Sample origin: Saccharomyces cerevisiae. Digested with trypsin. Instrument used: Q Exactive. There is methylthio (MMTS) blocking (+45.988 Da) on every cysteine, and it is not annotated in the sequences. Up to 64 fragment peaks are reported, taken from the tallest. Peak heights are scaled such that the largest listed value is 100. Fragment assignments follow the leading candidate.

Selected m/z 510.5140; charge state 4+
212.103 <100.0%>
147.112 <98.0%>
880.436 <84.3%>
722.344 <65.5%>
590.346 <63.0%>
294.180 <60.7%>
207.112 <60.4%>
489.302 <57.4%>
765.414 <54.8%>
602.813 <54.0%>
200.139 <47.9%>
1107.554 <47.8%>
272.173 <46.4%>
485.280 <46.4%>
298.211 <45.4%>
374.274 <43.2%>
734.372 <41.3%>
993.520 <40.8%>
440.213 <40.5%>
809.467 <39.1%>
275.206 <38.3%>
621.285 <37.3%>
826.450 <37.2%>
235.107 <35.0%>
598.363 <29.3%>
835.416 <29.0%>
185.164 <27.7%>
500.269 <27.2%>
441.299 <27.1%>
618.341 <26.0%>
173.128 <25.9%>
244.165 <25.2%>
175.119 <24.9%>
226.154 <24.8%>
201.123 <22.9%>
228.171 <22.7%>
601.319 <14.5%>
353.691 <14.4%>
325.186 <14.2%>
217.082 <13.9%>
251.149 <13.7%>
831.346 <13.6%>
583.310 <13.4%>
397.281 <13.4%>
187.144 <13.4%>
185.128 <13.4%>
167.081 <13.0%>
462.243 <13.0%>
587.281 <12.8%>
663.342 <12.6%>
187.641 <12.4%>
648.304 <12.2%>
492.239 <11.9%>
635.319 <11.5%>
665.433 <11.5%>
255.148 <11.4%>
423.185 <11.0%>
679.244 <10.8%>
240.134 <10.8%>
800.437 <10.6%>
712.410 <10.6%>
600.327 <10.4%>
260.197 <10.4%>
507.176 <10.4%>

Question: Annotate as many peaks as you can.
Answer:
y1 147.112
y3++ 187.641
a2 207.112
internal-PN 212.103
internal-VK 228.171
b2 235.107
y2 275.206
internal-PNL 325.186
y3 374.274
internal-PNLD 440.213
y4 489.302
b4 492.239
internal-KEEL 500.269
internal-PNLDF 587.281
y5-H2O 600.327
y5-NH3 601.319
y10++ 602.813
y5 618.341
b5 621.285
b6 734.372
y6 765.414
b7 835.416
y7 880.436
y8 993.520
y9 1107.554

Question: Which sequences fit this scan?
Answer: AYKEELTPNLDFEDVKK, near certain

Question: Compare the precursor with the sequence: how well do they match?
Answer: The calculated m/z equals 510.5137; accordingly, the error equals +0.5 ppm.

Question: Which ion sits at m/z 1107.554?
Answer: The peak at m/z 1107.554 is the ion y9, which here means the last 9 residues (NLDFEDVKK), charge 1+.

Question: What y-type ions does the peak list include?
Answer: y1, y2, y3, y4, y5, y6, y7, y8, y9 and y10.